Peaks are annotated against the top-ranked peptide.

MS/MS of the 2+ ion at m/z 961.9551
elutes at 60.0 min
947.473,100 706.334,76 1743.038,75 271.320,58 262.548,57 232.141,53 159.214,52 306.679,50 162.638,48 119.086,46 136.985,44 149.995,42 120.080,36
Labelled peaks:
232.141,y2 +GR
706.334,y6
947.473,y8 +IQ
120.080,F immonium
Sequence: LGNEDFNSVIQQM[+15.9949]AQGR - 0.60; or none of these - 0.40

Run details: The sample under study is from Homo sapiens. Recorded for this sample: strain: RPMI8226; material: myeloma cell line immunoprecipitate; genotype: transfected with HA-EZH2 plasmid; treatment: anti-HA immunoprecipitation (bait HA-EZH2); extract: anti-HA immunoprecipitate, SDS-PAGE gel band, trypsin digest. The protein sample was treated with trypsin for digestion. Fragmentation by HCD; spectra measured on LTQ Orbitrap.